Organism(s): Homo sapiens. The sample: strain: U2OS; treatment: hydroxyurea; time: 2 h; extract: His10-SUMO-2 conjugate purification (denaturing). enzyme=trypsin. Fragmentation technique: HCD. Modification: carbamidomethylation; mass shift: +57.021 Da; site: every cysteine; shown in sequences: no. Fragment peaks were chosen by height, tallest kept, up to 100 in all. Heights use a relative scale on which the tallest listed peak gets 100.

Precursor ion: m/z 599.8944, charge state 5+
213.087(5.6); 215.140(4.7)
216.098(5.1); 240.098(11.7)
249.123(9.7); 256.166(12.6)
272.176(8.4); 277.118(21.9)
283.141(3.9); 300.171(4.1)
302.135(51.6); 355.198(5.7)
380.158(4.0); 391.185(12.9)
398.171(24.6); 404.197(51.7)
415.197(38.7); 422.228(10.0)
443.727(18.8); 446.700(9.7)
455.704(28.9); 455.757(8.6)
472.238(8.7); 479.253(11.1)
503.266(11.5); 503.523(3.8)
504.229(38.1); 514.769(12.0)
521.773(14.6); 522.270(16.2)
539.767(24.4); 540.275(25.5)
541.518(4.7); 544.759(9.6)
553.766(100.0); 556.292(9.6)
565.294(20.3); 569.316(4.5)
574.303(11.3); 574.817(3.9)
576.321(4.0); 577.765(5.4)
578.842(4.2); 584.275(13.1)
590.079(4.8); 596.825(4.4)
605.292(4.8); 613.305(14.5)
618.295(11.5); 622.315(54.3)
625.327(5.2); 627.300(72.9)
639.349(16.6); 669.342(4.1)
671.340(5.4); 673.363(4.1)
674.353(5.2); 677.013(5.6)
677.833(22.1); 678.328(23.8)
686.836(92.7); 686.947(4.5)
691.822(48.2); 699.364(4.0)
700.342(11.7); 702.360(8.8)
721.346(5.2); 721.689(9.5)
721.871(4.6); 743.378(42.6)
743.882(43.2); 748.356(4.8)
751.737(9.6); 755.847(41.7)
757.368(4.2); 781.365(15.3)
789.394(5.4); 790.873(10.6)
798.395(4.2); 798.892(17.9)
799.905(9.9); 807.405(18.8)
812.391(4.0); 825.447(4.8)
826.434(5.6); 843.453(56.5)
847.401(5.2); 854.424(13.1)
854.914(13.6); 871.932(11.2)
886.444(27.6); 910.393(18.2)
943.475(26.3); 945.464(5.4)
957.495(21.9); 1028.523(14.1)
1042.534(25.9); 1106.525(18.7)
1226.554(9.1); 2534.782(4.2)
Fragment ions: {"y4": 503.266, "y7 +PSR": 843.453, "y7^2+": 422.228, "y8 +N": 957.495, "y8^2+": 479.253, "y9 +A": 1028.523, "y9^2+": 514.769, "y10^2+ +T": 565.294, "y11^2+ +N": 622.315, "y12^2+ +E": 686.836, "y13^2+ +I": 743.378, "y14^2+ +Q": 807.405, "y15^2+ +E": 871.932, "y16^2+ +F": 945.464, "b6": 781.365, "b6^2+": 391.185, "b7 +E": 910.393, "b7^2+": 455.704, "b8^2+ +P": 504.229, "b9 +V": 1106.525, "b9^2+": 553.766, "b10^2+ +F": 627.300, "b11^2+ +E": 691.822, "b12^2+ +Q": 755.847, "b13^2+ +I": 812.391, "y7-H2O": 825.447, "y7-NH3": 826.434, "y10-H2O^2+": 556.292, "y11-H2O^2+": 613.305, "y12-H2O^2+": 677.833, "y12-NH3^2+": 678.328, "y14-H2O^2+": 798.395, "y14-NH3^2+": 798.892, "b7-H2O^2+": 446.700, "b9-H2O^2+": 544.759, "b10-H2O^2+": 618.295, "internal NT": 216.098, "internal FE-CO": 249.123, "internal FE": 277.118, "internal ANP": 283.141, "y13^2+ 13C": 743.882}
Shortlist:
1. RKHEDDEPVFEQIENTANPSRCPVK (99%)
Modified residues: only the fixed ones
Calculated mass: 2994.4254 Da
Mass error: +3.4 ppm
Explained intensity: 60%
From protein: Zinc finger MYM-type protein 2 (ZMYM2, Q9UBW7)
Location: 1281-1305
Organism: Homo sapiens
Precursor neutral mass: 2994.436 Da
Order not shown by the fragments: R1-D6, P19-R21, C22-K25